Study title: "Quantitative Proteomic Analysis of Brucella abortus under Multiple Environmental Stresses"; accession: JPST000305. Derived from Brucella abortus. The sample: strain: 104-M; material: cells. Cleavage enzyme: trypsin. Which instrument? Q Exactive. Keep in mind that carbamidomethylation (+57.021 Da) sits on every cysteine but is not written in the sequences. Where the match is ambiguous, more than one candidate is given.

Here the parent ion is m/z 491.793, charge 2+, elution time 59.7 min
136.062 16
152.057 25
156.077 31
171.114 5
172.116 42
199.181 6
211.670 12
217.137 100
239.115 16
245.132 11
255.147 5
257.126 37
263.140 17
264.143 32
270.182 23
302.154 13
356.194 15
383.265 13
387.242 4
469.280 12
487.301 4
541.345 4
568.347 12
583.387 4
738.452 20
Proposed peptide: MIGLVLVTH - 99%
Modifications: none
Organism: Brucella abortus
Precursor neutral mass: 981.571 Da
Order not fixed by the main ion series: M1-I2
Labelled peaks:
136.062 16 ?
152.057 25 ?
156.077 31 y1
171.114 5 internal IG
172.116 42 ?
199.181 6 ?
211.670 12 ?
217.137 100 a2
239.115 16 y2-H2O
245.132 11 b2
255.147 5 ?
257.126 37 y2
263.140 17 ?
264.143 32 ?
270.182 23 internal GLV
302.154 13 b3
356.194 15 y3
383.265 13 internal IGLV
387.242 4 ?
469.280 12 y4
487.301 4 ?
541.345 4 ?
568.347 12 y5
583.387 4 ?
738.452 20 y7